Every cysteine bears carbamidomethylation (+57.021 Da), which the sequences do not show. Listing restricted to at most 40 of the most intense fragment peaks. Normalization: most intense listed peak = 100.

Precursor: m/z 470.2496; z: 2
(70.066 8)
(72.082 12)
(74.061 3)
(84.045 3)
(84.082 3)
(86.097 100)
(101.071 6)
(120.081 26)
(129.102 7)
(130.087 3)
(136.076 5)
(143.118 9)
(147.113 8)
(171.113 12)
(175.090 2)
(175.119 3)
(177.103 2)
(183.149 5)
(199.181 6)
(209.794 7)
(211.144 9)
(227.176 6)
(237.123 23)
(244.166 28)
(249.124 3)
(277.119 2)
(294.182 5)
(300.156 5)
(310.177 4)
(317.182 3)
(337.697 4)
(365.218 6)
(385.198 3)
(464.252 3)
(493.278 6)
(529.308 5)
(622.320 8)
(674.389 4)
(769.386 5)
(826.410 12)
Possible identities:
  LGFEQAFK 99%
Formula: C45H66N10O12
Explained intensity: 61%
Bond coverage: 7 of 7
Protein: Slr1674 protein (slr1674, P74262)
Position in protein: 98-105
Measured neutral mass: 938.485 Da
Fragment ions:
84.045 Imm-E-H2O
84.082 Imm-K-NH3
86.097 Imm-L/I
101.071 Imm-Q
120.081 Imm-F
129.102 y1-H2O+
130.087 y1-NH3+
143.118 a2+
147.113 y1+
171.113 b2+
249.124 int(FE-CO)
277.119 int(FE)
294.182 y2+
365.218 y3+
385.198 y6++
493.278 y4+
622.320 y5+
769.386 y6+
826.410 y7+

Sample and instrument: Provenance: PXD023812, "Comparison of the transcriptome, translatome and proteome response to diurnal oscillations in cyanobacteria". The sample under study is from Synechocystis sp. PCC 6803 substr. GT-I. Sample conditions: strain: PCC 6803 substrain GT-I; material: cells; medium: BG-11; setting: turbidostat photobioreactor, artificial day-night light regime, 7% CO2. The proteins had been digested by trypsin. The instrument was Q Exactive HF, and the fragmentation method was HCD.